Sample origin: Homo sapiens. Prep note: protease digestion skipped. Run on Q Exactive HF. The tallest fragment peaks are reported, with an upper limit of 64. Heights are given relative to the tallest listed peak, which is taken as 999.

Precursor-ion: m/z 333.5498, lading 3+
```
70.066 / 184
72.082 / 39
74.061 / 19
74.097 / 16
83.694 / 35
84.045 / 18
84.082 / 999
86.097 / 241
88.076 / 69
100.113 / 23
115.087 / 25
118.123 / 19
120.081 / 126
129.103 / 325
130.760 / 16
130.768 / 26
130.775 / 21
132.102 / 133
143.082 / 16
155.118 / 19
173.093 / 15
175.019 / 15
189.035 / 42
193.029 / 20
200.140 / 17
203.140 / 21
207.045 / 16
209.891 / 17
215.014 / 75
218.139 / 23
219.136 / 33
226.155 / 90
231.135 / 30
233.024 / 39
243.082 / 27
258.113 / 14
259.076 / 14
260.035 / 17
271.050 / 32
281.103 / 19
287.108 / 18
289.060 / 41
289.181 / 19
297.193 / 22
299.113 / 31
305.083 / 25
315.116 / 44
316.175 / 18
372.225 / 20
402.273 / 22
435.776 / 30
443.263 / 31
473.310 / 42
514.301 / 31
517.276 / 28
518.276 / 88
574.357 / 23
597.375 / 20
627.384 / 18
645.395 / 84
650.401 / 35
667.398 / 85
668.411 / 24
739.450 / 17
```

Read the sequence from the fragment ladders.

The precursor appears at m/z 333.5498 with charge 3+; its neutral mass is 997.628 Da.

y ions: C-terminus first, starting mass water plus a proton (19.018):
y1 132.102: +113.084 = L/I
y2 203.140: +71.038 = A
y4 402.273: +199.133 = tentatively A + K, order unknown
y5 473.310: +71.037 = A
y6 574.357: +101.047 = T
y7 645.395: +71.038 = A
Between the last y ion and the whole peptide (MH+): 353.24 = unidentified residues

With a proton (1.007) as the starting point, the b ladder from the N-terminus reads:
b2 226.155: +225.148 = tentatively K + P, order unknown
b 597.375: +371.220 = unidentified residues

b 226.155 plus y 645.395 differs from the neutral mass plus two protons by 128.09 = K

These singly charged ions give only part of the sequence: [225.148]KATA[199.133]AL. L is written for L/I.

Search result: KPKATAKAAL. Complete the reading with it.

225.148: KP, 225.148 by calculation
199.133: KA, 199.132 by calculation
Its calculated mass is 997.628 Da, and the precursor gives 997.628.

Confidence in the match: 98%
Fragment annotation: 132.10 -> y1+ +L, 203.14 -> y2+ +A, 402.27 -> y4+ +KA, 473.31 -> y5+ +A, 574.36 -> y6+ +T, 645.40 -> y7+ +A, 435.78 -> y9++ +PK, 226.16 -> b2+ +KP, 597.38 -> b6+, 627.38 -> y7-H2O+, 297.19 -> int. PKA, 372.23 -> int. KATA, 70.07 -> imm(P), 74.06 -> imm(T), 84.08 -> imm(K-NH3), 86.10 -> imm(L/I)